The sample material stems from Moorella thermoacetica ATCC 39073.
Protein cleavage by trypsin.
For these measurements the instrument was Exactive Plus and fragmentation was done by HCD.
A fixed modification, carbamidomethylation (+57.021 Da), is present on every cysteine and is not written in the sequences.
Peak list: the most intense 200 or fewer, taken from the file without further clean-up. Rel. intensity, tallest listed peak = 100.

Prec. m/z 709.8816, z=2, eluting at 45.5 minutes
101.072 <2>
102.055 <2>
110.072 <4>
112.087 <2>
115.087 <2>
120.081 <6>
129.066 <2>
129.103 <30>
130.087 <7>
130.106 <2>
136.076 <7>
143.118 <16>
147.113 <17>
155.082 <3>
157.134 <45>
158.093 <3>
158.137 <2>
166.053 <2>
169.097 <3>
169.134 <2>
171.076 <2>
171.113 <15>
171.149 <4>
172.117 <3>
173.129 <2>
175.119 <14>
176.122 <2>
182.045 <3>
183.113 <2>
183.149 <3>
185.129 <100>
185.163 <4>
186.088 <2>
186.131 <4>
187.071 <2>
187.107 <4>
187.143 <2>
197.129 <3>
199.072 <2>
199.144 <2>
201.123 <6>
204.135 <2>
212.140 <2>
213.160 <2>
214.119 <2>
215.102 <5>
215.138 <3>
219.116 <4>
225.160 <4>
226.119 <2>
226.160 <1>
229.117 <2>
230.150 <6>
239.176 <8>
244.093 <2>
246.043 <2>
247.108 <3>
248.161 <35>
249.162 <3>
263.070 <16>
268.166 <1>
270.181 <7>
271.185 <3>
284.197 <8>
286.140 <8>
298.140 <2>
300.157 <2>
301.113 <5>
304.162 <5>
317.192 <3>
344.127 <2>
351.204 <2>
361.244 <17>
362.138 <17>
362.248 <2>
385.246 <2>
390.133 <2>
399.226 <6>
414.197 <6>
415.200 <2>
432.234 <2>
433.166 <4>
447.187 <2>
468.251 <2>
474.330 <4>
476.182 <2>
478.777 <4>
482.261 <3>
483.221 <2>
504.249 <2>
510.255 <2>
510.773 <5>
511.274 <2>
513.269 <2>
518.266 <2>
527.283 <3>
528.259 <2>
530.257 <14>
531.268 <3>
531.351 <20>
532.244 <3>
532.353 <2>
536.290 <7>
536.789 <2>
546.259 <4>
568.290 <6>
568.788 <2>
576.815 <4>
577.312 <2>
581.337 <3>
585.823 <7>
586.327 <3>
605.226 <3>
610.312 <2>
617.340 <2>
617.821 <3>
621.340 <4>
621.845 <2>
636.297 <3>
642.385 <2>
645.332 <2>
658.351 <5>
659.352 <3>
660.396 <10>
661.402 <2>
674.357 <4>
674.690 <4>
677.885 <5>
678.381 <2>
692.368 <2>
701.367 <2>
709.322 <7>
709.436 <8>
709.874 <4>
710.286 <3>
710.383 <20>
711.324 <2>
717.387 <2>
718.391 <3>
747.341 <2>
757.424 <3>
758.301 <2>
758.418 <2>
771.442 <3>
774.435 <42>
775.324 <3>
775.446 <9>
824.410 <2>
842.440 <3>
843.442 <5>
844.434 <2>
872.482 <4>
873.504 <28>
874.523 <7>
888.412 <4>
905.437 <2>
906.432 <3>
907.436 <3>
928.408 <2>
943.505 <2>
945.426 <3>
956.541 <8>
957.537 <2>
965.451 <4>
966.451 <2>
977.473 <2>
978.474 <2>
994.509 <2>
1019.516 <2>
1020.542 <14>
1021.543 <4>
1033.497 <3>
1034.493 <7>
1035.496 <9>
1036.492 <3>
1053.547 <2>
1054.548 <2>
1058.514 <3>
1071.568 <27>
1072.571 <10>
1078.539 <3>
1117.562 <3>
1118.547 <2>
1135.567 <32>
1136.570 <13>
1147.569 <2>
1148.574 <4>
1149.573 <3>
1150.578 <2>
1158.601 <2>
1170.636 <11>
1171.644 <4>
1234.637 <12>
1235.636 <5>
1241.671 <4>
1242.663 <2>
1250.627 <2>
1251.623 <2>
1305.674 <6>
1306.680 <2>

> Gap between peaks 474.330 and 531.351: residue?
The gap amounts to 57.021; the matching residue is glycine (G) at residue mass 57.021.

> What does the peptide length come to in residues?
13 residues long.

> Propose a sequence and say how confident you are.
IAVDM[Oxidation]VNEGLITK
Conf.: 99%

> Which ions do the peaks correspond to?
147.113 -> y1+ | 248.161 -> y2+ | 361.244 -> y3+ | 474.330 -> y4+ | 531.351 -> y5+ | 660.396 -> y6+ | 774.435 -> y7+ | 873.504 -> y8+ | 1020.542 -> y9+ | 510.773 -> y9++ | 1135.567 -> y10+ | 568.290 -> y10++ | 1234.637 -> y11+ | 617.821 -> y11++ | 1305.674 -> y12+ | 185.129 -> b2+ | 284.197 -> b3+ | 399.226 -> b4+ | 546.259 -> b5+ | 645.332 -> b6+ | 888.412 -> b8+ | 1058.514 -> b10+ | 129.103 -> y1-H2O+ | 130.087 -> y1-NH3+ | 230.150 -> y2-H2O+ | 642.385 -> y6-H2O+ | 956.541 -> y9-CH4SO+ | 478.777 -> y9-CH4SO++ | 1071.568 -> y10-CH4SO+ | 1117.562 -> y10-H2O+ | 1118.547 -> y10-NH3+ | 536.290 -> y10-CH4SO++ | 1170.636 -> y11-CH4SO+ | 585.823 -> y11-CH4SO++ | 1241.671 -> y12-CH4SO+ | 482.261 -> b5-CH4SO+ | 824.410 -> b8-CH4SO+ | 928.408 -> b9-NH3+ | 157.134 -> a2+ | 518.266 -> a5+ | 677.885 -> precursor-CH4SO++ | 701.367 -> precursor-NH3++ | 143.118 -> internal-AV-CO | 171.113 -> internal-AV | 187.071 -> internal-EG | 187.107 -> internal-VD-CO | 187.143 -> internal-IT-CO | 197.129 -> internal-IT-H2O | 214.119 -> internal-VN | 215.102 -> internal-VD | 215.138 -> internal-IT | 244.093 -> internal-NE | 263.070 -> internal-DM[Oxidation] | 286.140 -> internal-AVD | 300.157 -> internal-EGL | 301.113 -> internal-NEG | 362.138 -> internal-VDM[Oxidation] | 385.246 -> internal-GLIT | 414.197 -> internal-NEGL | 476.182 -> internal-DM[Oxidation]VN | 102.055 -> Imm-E | 130.106 -> y1-H2O+ isotope | 158.137 -> a2+ isotope | 172.117 -> internal-AV isotope | 186.131 -> b2+ isotope | 249.162 -> y2+ isotope | 362.248 -> y3+ isotope | 415.200 -> internal-NEGL isotope | 511.274 -> y9++ isotope | 532.353 -> y5+ isotope | 536.789 -> y10-CH4SO++ isotope | 568.788 -> y10++ isotope | 586.327 -> y11-CH4SO++ isotope | 661.402 -> y6+ isotope | 678.381 -> precursor-CH4SO++ isotope | 957.537 -> y9-CH4SO+ isotope | 1021.543 -> y9+ isotope | 1072.571 -> y10-CH4SO+ isotope | 1136.570 -> y10+ isotope | 1171.644 -> y11-CH4SO+ isotope | 1235.636 -> y11+ isotope | 1306.680 -> y12+ isotope

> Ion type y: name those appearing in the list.
y1, y2, y3, y4, y5, y6, y7, y8, y9, y10, y11 and y12.